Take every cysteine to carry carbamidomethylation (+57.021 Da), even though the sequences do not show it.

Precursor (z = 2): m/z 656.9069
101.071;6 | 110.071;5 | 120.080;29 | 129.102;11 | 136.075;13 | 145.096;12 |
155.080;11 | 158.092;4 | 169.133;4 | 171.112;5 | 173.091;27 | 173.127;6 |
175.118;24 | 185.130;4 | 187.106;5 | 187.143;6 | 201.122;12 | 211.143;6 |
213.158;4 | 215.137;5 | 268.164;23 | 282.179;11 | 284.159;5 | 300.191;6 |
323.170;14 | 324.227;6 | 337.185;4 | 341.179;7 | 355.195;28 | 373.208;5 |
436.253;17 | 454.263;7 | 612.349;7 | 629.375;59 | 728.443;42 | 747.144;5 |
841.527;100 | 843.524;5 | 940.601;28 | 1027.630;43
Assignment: ATLSVIVPILMR
Confidence: 0.99
Next best: none
Modifications: none
Calculated mass: 1311.7948 Da
Precursor error: +3.4 ppm
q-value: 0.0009
Neutral mass: 1311.799 Da
Order not shown by the fragments: A1-T2, P8-M11
Fragment matches: 841.527 y7 | 629.375 y5 | 1027.630 y9 | 728.443 y6 | 940.601 y8 | 355.195 b4-H2O | 173.091 b2 | 175.118 y1 | 268.164 b3-H2O | 145.096 a2 | 201.122 internal LS | 282.179 internal LSV-H2O | 155.080 b2-H2O | 454.263 b5-H2O | 612.349 y5-NH3 | 211.143 internal PI | 300.191 internal LSV | 173.127 internal LS-CO | 187.143 internal TL-CO | 324.227 internal PIL | 373.208 b4 | 187.106 internal SV | 215.137 internal TL | 213.158 internal VI | 158.092 y1-NH3

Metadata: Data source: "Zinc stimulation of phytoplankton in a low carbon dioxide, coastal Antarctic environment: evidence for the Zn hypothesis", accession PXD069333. The digesting enzyme was trypsin. The peptides were measured on Orbitrap Fusion.